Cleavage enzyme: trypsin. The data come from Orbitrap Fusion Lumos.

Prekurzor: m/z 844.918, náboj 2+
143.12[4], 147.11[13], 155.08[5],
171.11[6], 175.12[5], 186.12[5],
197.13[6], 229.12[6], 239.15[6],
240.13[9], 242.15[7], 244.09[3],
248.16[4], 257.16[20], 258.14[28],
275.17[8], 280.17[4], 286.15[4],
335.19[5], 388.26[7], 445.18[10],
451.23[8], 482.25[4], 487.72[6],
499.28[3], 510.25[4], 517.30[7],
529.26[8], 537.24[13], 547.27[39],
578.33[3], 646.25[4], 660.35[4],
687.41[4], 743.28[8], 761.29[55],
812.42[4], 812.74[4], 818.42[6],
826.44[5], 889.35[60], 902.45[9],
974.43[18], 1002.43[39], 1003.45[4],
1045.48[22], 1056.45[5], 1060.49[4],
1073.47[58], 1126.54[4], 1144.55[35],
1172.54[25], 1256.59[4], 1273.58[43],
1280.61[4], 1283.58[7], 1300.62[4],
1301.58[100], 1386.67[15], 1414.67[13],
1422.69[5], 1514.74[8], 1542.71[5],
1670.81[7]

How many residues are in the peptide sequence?
14 amino acid residues.

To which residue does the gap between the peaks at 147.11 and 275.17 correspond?
Delta = 128.06; match: glutamine (Q) (residue mass 128.06).

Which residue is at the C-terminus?
K (lysine).

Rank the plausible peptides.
{"EREC(+57.02)ADQIAVEIQK": "98%"}

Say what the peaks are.
int AV-CO 143.12; y(1) 147.11; int AV 171.11; int VE 229.12; int QI 242.15; int DQ 244.09; y(2)-H2O 257.16; y(2)-NH3 258.14; y(2) 275.17; b(2) 286.15; y(3) 388.26; b(7)++ 445.18; y(4)-H2O 499.28; y(4) 517.30; b(9)++ 537.24; b(6)-H2O 743.28; b(6) 761.29; b(7) 889.35; a(8) 974.43; b(8) 1002.43; a(9) 1045.48; b(9) 1073.47; a(10) 1144.55; b(10) 1172.54; a(11) 1273.58; b(11) 1301.58; y(12)-NH3 1386.67; b(12) 1414.67; b(13) 1542.71

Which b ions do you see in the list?
b2, b6, b7, b8, b9, b10, b11, b12 and b13.

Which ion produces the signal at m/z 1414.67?
Assignment for m/z 1414.67: b(12), i.e. the first 12 residues (ERECADQIAVEI), charge 1+.